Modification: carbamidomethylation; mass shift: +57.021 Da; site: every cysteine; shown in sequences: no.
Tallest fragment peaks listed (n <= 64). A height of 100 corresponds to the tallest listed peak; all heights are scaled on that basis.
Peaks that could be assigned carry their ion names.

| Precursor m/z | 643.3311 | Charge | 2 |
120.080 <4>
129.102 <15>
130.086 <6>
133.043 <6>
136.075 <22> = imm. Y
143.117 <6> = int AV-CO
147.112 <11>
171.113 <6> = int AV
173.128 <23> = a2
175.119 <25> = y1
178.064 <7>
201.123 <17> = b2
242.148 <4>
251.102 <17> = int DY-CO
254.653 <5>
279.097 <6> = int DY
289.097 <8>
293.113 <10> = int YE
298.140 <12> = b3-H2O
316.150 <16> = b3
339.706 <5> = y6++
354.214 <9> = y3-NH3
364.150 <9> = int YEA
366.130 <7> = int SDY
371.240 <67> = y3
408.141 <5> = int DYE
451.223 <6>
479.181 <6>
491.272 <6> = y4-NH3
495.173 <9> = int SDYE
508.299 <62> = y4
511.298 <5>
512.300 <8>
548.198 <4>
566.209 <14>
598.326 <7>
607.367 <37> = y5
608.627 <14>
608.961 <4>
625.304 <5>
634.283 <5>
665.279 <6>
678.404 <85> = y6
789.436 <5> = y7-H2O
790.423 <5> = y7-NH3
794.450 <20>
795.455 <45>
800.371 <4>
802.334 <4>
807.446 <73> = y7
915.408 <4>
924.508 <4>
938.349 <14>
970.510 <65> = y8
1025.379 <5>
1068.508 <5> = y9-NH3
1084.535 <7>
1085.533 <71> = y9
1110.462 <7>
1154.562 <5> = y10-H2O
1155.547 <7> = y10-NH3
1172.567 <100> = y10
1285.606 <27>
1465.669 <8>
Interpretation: ISDYEAVHPVR, probability 0.99
PTMs: none
Formula: C57H88N16O18
Explained intensity: 73%
Backbone bonds with an ion: 9 of 10
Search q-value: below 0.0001
From protein: Malonyl-CoA decarboxylase C-terminal domain-containing protein (g.17887, A0A1B6GPL9)
Position in protein: 249-259
Precursor neutral mass: 1284.648 Da
Order not fixed by the main ion series: P9-V10

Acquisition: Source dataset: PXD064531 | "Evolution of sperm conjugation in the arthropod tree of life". The sample: organism: Cuerna striata; material: spermatostyles (pooled from several males); extract: SDS-PAGE gel slice, in-gel tryptic digest; fraction: gel slice 3. The peptides result from digestion with trypsin. Acquisition was done on Orbitrap Fusion Lumos.